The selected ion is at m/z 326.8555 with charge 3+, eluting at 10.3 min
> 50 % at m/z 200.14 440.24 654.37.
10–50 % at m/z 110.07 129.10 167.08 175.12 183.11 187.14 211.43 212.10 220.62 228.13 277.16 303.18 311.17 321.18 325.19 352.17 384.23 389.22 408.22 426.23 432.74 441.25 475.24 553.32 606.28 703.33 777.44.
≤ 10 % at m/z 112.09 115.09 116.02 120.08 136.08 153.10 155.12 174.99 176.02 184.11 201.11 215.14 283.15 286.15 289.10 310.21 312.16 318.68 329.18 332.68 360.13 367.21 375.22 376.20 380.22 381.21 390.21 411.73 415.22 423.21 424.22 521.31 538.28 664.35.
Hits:
  PNLTIHQR (0.99)
PTMs: none
Molecular formula: C42H71N15O12
Theoretical neutral mass: 977.5407 Da
Explained intensity: 70%
Bonds covered: 7 of 7
Protein's organism: Homo sapiens
Observed mass: 977.545 Da
Order not fixed by the main ion series: none
Peaks accounted for: imm(H) at 110.07, imm(R-NH3) at 112.09, y1 at 175.12, a2 at 184.11, internal-LT-CO at 187.14, internal-NL-CO at 200.14, b2 at 212.10, internal-LT at 215.14, y3²⁺ at 220.62, internal-NL at 228.13, y4²⁺ at 277.16, y2-NH3 at 286.15, y2 at 303.18, internal-NLT-H2O at 311.17, y5-H2O²⁺ at 318.68, p-NH3³⁺ at 321.18, b3 at 325.19, internal-NLT at 329.18, y6-H2O²⁺ at 375.22, y6²⁺ at 384.23, b4-H2O at 408.22, y3-NH3 at 423.21, b4 at 426.23, y7-NH3²⁺ at 432.74, y3 at 440.24, y7²⁺ at 441.25, b5-H2O at 521.31, y4 at 553.32, y5 at 654.37

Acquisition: Organism of origin: Homo sapiens. The sample: strain: U2OS; material: cells; method: Q Exactive HF; fraction: F5. Digestion was done with trypsin. The peptide ions were fragmented by HCD.